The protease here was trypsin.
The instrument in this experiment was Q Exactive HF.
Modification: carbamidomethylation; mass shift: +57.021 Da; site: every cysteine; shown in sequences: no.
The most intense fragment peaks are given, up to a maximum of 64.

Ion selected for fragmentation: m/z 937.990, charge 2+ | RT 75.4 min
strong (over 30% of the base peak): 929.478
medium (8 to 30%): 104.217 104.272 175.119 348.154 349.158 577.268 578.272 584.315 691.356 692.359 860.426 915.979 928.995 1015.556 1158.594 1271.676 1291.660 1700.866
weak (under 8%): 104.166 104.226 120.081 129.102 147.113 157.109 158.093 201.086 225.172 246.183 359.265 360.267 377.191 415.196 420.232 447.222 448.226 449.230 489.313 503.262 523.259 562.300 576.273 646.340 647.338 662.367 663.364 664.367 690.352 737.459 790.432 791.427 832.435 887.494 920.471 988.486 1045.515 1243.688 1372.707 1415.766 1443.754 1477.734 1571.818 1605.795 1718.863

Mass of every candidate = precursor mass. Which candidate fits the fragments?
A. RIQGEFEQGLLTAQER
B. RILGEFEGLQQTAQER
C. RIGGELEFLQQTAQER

A.

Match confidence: near certain
Fragment assignments: 929.48 (parent-NH3++); 175.12 (y1); 929.00 (parent-H2O++); 860.43 (b7); 1015.56 (y9); 1158.59 (b10); 1700.87 (b15); 1271.68 (b11); 1291.66 (y11); 584.32 (b5); 1718.86 (y15); 1045.52 (b9); 887.49 (y8); 1243.69 (a11); 157.11 (y1-H2O); 1372.71 (b12); 1477.73 (y13); 120.08 (F immonium); 1443.75 (b13); 988.49 (b8); 503.26 (y4); 523.26 (b9++); 646.34 (y11++); 1605.80 (y14); 1571.82 (b14); 158.09 (y1-NH3); 1415.77 (a13); 415.20 (y3-NH3); 832.44 (a7)